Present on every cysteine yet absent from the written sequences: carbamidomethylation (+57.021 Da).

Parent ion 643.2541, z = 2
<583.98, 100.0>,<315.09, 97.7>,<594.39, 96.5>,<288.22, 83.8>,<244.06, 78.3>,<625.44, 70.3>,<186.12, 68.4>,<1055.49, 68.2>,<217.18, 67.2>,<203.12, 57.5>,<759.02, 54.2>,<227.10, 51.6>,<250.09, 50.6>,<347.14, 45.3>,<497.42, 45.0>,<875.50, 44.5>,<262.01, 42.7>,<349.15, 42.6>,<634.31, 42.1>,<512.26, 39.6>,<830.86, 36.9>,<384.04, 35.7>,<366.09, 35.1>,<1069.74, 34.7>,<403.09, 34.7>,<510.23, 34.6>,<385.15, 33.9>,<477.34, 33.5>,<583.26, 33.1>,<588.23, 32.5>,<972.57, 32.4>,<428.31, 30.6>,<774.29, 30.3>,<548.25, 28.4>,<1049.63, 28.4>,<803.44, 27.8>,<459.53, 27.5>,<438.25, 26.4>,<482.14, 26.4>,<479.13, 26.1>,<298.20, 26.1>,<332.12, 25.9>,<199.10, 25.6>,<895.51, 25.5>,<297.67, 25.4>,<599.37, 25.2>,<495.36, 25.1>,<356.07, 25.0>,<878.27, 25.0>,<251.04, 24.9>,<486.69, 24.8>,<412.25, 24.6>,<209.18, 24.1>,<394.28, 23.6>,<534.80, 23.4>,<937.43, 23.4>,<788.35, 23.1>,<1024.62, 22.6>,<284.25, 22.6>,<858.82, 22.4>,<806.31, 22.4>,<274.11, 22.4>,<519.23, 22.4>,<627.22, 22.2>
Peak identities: 262.01 [y(2)+]; 349.15 [y(3)+]; 512.26 [y(4)+]; 627.22 [y(5)+]; 186.12 [b(2)+]; 315.09 [b(3)+]; 428.31 [b(4)+]; 588.23 [b(5)+]; 774.29 [b(7)+]; 937.43 [b(8)+]; 1024.62 [b(9)+]; 332.12 [y(3)-NH3+]; 298.20 [b(3)-NH3+]; 634.31 [precursor-H2O++]
Proposed peptide: GQELCADYSEN (99%)
Molecular formula: C51H76N14O23S; Calculated monoisotopic mass: 1284.4928 Da; Bond coverage: 8 of 10; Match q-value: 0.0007; Protein match: Vitamin D-binding protein (GC, Q3MHN5); Taxon: Bos taurus; Observed mass: 1284.494 Da; Cleavage: one end was not made by the enzyme; Order taken from the database: G1-Q2, E10-N11

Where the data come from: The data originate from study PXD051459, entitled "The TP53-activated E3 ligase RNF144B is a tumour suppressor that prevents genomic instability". Sample from Mus musculus. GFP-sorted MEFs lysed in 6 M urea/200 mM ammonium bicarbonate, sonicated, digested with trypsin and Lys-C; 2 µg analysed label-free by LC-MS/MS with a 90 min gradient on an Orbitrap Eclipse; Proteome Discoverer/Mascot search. Recorded for this sample: material: oncogene-expressing (E1A, HRas G12V) mouse embryonic fibroblasts; genotype: control shRNA (Renilla); medium: DMEM with 10% FBS. For digestion, trypsin was used. MS instrument: Orbitrap Eclipse | fragmentation: HCD. Low-resolution MS/MS; allow 0.5 m/z on fragment masses.